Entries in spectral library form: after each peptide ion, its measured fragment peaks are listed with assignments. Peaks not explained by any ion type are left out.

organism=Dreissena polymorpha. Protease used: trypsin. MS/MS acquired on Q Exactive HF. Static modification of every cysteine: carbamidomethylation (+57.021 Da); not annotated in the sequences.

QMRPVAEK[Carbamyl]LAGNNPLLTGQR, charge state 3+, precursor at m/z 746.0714
157.134 181 int LA-CO
175.119 386 y1
183.149 571 int PL-CO
185.129 99 int LA
187.144 301 int LT-CO
211.143 193 int PL
215.139 108 int LT
360.200 215 y3
392.738 97 y7^2+
416.209 58 b3
461.248 364 y4
483.251 153 b8-H2O^2+
483.740 173 b8-NH3^2+
492.256 99 b8^2+
574.329 373 y5
612.330 55 b5
683.360 122 b6
687.411 110 y6
784.468 999 y7
794.392 54 b7-H2O
795.386 107 b7-NH3
812.410 271 b7
898.498 222 y8
966.480 253 b8-NH3
983.506 169 b8
1012.539 141 y9
1052.545 135 y10-NH3
1069.576 500 y10
1123.584 110 y11-NH3
1140.616 397 y11
1150.598 55 b10-NH3
1253.690 96 y12
Estimated confidence: 0.90

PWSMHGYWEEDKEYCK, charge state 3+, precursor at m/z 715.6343
159.092 999 imm W
195.088 227 int HG
217.082 137 int ED-CO
244.129 135 int DK
245.077 328 int ED
256.144 939 a2
269.105 148 int MH
274.120 149 int WS
284.139 532 b2
307.143 672 y2
320.138 176 b5^2+
324.100 159 int YC
338.127 170 int SMH-H2O
348.649 330 b6^2+
356.138 235 int SMH
358.150 153 int HGY
413.159 202 int SMHG
470.206 402 y3
484.200 146 b4-H2O
502.217 173 b4
581.236 88 y4-H2O
599.249 426 y4
639.270 88 b5
643.775 87 y9^2+
678.274 85 b6-H2O
696.291 227 b6
727.344 417 y5
822.347 306 y12^2+
842.367 323 y6
859.356 173 b7
931.378 210 y14^2+
971.417 337 y7
1024.417 161 y15^2+
1100.454 423 y8
1286.539 375 y9
1449.598 157 y10
1506.631 341 y11
Estimated confidence: 0.99